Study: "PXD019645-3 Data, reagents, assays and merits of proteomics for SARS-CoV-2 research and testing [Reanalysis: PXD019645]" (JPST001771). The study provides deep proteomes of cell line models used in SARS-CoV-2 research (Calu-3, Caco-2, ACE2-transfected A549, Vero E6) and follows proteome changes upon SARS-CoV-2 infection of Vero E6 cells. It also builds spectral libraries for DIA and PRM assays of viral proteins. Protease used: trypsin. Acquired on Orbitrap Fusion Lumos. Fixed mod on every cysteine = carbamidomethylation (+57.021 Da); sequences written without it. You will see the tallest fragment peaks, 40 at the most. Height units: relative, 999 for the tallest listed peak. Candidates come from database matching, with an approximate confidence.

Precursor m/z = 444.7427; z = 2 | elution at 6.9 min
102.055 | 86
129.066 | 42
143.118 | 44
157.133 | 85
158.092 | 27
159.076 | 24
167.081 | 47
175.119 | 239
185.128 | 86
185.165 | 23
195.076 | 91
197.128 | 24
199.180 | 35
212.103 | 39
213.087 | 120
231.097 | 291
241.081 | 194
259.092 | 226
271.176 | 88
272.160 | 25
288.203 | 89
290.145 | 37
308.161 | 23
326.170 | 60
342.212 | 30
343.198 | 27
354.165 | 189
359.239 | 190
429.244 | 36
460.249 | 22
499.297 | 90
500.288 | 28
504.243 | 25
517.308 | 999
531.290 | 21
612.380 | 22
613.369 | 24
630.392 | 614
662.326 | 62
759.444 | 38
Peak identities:
m/z 175.119: y1
m/z 288.203: y2
m/z 359.239: y3
m/z 517.308: y5
m/z 630.392: y6
m/z 259.092: b2
m/z 158.092: y1-NH3
m/z 271.176: y2-NH3
m/z 342.212: y3-NH3
m/z 429.244: y4-NH3
m/z 499.297: y5-H2O
m/z 612.380: y6-H2O
m/z 613.369: y6-NH3
m/z 241.081: b2-H2O
m/z 354.165: b3-H2O
m/z 102.055: a1
m/z 231.097: a2
m/z 157.133: internal LA-CO
m/z 159.076: internal AS
m/z 185.128: internal LA
m/z 272.160: internal LAS
m/z 343.198: internal LASA
Best match: EELASALR - confident
PTMs: none
Chemical formula: C37H65N11O14
Error: -0.4 ppm
Explained intensity: 82%
Cleavages seen: 5 of 7
Neutral mass: 887.471 Da